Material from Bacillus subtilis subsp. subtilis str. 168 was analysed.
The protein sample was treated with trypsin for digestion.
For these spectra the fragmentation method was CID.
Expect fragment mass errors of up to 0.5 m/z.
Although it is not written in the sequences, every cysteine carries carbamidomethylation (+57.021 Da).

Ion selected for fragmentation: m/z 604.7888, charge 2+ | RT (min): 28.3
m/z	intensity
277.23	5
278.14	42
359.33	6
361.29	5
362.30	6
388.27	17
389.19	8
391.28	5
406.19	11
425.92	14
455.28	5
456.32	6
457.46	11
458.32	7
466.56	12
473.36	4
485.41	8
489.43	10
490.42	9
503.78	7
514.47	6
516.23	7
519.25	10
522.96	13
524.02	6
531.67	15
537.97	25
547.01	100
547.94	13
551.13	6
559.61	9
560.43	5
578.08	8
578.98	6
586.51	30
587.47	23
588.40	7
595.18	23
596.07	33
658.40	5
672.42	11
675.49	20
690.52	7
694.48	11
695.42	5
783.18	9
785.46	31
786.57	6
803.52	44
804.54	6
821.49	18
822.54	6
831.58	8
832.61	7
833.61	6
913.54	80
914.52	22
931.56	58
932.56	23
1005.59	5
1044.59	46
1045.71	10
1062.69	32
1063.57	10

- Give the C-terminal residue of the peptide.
  That is glutamine (Q).

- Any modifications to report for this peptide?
  No reportable modification.

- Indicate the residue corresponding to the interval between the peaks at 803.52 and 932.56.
  With a residue mass of 129.04, glutamate (E) matches the gap of 129.04.

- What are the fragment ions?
  y2 278.14, y4 519.25, y5 675.49, y6 803.52, y7 932.56, b2 277.23, b5 690.52, b7 931.56, b8 1062.69, y5-NH3 658.40, b4-H2O 516.23, b5-H2O 672.42, b6-H2O 785.46, b7-H2O 913.54, b8-H2O 1044.59, b3-H2O or y3-H2O 388.27, y3 or b3 406.19, parent-H2O^2+ 596.07, y6 isotope 804.54, b8-H2O isotope 1045.71, b8 isotope 1063.57

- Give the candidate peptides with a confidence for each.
  EFEQRLQMQ
P(correct): 99%

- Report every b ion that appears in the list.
  b2, b5, b7 and b8.

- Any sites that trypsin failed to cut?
  1 skipped, after R5.